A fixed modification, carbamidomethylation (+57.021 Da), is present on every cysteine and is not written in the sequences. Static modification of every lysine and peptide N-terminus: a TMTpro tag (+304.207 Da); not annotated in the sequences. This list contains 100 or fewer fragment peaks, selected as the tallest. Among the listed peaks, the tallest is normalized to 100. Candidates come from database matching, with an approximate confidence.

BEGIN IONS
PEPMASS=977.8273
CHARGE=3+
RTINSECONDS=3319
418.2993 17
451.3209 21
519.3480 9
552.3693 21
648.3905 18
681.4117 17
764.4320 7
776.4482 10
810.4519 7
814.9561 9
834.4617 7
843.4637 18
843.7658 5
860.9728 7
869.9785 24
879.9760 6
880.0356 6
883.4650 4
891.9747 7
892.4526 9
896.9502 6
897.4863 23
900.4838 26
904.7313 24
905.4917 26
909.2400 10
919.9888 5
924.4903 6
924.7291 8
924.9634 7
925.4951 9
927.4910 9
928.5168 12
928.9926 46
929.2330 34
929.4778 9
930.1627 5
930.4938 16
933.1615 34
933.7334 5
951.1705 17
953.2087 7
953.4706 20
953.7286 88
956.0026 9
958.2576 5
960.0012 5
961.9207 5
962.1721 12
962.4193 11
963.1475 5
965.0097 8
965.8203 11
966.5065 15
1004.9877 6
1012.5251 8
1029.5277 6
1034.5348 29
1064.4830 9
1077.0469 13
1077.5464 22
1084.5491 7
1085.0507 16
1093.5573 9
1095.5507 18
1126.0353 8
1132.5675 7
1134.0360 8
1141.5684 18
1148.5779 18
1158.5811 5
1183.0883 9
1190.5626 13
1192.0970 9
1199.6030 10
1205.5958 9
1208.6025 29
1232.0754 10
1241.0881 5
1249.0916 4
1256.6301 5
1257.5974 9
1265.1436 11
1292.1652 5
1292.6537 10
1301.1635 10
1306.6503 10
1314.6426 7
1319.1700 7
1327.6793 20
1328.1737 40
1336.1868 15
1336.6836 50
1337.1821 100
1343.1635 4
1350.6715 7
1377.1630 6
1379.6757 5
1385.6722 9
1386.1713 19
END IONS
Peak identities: [(1034.5348, "b6"), (1208.6025, "y16-98^2+"), (905.4917, "b5"), (900.4838, "y11-98^2+"), (869.9785, "b10^2+"), (897.4863, "y5"), (1077.5464, "b14-98^2+ iso1"), (451.3209, "y1"), (552.3693, "y2"), (1141.5684, "b15-98^2+"), (648.3905, "b3"), (1148.5779, "b7"), (843.4637, "y10-98^2+"), (1095.5507, "y7-98"), (418.2993, "b1"), (681.4117, "y3"), (966.5065, "y6-98"), (1077.0469, "b14-98^2+"), (1190.5626, "b15^2+"), (776.4482, "b4"), (1232.0754, "b16-18^2+"), (1306.6503, "b9"), (925.4951, "b11-18^2+"), (1064.4830, "y6"), (814.9561, "y9-98^2+"), (519.3480, "b2"), (1093.5573, "y14-98^2+"), (1192.0970, "b16-98^2+"), (892.4526, "y10^2+"), (1205.5958, "b8"), (1257.5974, "y16^2+"), (965.0097, "y12-98^2+"), (1126.0353, "b14^2+"), (1012.5251, "b13-98^2+"), (1134.0360, "y14-17^2+"), (860.9728, "b10-18^2+"), (810.4519, "y4"), (764.4320, "y8-98^2+"), (1029.5277, "y13-98^2+"), (1004.9877, "y12-18^2+"), (1241.0881, "b16^2+")]
Proposed sequence: LTEQEENGTKES(+79.97)SEETK
Probability correct: 95%
Elemental formula: C101[13C]21H203N24[15N]6O49P; Monoisotopic mass: 2930.4579 Da; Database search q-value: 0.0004; Observed mass: 2930.460 Da; Residues the ladder does not order: none

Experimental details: Sampled organism(s): Plasmodium falciparum 3D7. Conditions of this sample: strain: 3D7; material: schizonts; treatment: compound 2 for 2 h then washout for 15 min; extract: phosphopeptides (SMOAC TiO2 and Fe-NTA), high pH reversed-phase fraction; tmt mix: PKG-GFP control, pkg T695A and pkg T695E lines (rapamycin treated), 3 biological x 2 technical replicates; fraction: 4. Proteins were subjected to digestion with trypsin. Fragmentation: CID; instrument: Orbitrap Eclipse.